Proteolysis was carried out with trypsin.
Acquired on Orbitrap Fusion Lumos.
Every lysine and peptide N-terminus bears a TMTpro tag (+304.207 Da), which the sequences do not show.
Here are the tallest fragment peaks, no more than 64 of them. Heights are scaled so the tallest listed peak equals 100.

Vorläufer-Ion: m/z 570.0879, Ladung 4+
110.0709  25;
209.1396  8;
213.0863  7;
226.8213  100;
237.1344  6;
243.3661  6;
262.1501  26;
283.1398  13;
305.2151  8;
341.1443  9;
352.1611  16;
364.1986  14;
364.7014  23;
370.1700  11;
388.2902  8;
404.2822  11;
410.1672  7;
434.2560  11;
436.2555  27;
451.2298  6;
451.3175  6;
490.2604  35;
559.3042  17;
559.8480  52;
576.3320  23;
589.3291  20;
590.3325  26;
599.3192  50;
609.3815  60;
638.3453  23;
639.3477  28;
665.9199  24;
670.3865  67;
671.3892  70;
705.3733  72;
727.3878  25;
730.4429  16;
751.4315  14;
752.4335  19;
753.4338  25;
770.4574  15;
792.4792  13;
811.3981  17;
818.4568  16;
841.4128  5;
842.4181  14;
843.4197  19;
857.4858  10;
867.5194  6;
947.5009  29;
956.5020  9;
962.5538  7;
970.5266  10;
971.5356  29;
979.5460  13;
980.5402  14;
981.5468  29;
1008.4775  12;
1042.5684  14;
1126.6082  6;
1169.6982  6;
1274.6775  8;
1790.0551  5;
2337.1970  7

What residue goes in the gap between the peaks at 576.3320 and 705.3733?
The distance between the peaks is 129.0413, which fits the residue mass of glutamate (E), 129.0426.

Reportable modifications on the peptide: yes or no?
Yes, specifically deamidation on Q14.

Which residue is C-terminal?
K, lysine.

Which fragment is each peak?
451.3175 y1, 609.3815 y8(2+), 665.9199 y9(2+), 730.4429 y10(2+), 404.2822 b1, 576.3320 b3, 705.3733 b4, 818.4568 b5, 947.5009 b6, 1042.5684 b7-H2O, 305.2151 whole tag

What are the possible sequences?
VGDEIEIIGIRPTQ(+0.98)K (confidence 90%)

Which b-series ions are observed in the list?
b1, b3, b4, b5 and b6.

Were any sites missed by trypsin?
Missed cleavages: none.